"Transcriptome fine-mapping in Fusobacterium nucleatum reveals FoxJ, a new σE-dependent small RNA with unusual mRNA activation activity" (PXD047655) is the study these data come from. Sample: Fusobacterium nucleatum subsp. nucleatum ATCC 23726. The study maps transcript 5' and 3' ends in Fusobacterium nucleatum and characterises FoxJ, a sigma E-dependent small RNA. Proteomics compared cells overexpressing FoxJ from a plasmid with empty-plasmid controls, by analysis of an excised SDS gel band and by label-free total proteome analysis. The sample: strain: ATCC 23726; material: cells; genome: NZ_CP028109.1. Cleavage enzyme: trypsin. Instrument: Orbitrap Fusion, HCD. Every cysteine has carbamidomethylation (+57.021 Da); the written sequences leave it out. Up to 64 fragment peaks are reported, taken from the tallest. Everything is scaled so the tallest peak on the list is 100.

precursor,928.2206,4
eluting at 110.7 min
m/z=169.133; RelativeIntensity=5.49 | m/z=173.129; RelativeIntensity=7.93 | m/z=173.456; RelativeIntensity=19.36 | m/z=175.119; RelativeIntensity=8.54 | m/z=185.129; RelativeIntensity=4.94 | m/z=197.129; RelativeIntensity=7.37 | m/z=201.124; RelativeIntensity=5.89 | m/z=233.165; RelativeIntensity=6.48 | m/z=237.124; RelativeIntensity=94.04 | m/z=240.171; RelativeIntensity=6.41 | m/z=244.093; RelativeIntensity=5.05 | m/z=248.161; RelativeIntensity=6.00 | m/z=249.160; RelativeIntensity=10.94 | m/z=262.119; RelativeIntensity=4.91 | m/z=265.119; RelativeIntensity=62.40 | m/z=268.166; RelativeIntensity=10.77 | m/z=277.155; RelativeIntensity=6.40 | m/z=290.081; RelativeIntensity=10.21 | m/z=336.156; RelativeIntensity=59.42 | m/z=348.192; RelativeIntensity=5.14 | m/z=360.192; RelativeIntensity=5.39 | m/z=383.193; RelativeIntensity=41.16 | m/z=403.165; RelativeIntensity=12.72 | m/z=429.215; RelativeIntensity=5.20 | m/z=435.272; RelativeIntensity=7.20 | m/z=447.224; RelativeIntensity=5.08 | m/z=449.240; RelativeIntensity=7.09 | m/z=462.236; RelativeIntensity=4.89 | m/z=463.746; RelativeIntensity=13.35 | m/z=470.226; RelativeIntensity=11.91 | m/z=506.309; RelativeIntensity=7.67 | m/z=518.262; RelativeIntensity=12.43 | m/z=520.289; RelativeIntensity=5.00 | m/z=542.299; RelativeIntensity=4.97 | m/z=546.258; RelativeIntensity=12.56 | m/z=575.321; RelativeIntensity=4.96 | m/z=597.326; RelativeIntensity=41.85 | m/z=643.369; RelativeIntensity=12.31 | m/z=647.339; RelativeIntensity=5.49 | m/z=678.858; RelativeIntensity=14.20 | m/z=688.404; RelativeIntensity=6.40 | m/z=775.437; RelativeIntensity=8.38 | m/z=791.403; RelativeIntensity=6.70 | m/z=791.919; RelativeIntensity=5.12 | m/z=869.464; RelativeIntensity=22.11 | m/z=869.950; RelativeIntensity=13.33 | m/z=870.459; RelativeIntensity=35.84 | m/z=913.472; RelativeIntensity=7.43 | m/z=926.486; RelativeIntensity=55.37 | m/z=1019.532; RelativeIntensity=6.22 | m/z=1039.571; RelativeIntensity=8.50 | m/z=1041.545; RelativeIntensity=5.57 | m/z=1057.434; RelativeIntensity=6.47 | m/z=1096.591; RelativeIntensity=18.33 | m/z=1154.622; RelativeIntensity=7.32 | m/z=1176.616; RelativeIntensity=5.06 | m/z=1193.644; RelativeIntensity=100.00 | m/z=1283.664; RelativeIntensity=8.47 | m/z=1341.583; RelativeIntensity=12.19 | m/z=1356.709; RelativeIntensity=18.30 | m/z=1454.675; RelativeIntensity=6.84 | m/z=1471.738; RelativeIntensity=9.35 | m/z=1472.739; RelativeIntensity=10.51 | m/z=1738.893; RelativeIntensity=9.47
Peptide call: TYALFNEDGSVKPVYSISPGLDYPGIGPEHAFLR (fairly high, 90%)
PTMs: none; Chemical formula: C172H253N41O51; Monoisotopic mass: 3708.8464 Da; Precursor mass error: +1.9 ppm; Intensity explained: 76%; Backbone bonds with an ion: 16 of 33; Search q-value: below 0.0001; Organism: Fusobacterium nucleatum; Observed mass: 3708.853 Da
Assignments: 169.133 (int. PV-CO), 173.129 (int. SI-CO), 175.119 (y1), 185.129 (int. AL), 197.129 (int. PV), 201.124 (int. SI), 237.124 (a2), 244.093 (int. NE), 262.119 (int. FN), 265.119 (b2), 268.166 (int. PGL), 336.156 (b3), 348.192 (int. YAL), 360.192 (int. PVY), 383.193 (int. PGLD), 435.272 (y3), 447.224 (int. PVYS), 449.240 (b4), 463.746 (y8²⁺), 506.309 (y4), 520.289 (y9²⁺), 546.258 (int. PGLDY), 597.326 (y11²⁺), 643.369 (y5), 647.339 (int. PVYSIS), 678.858 (y12²⁺), 869.464 (y7), 869.950 (y16²⁺), 913.472 (y17²⁺), 926.486 (y8), 1039.571 (y9), 1096.591 (y10), 1176.616 (y11-NH3), 1193.644 (y11), 1356.709 (y12), 1471.738 (y13), 1472.739 (y13 M+1), 1738.893 (y16)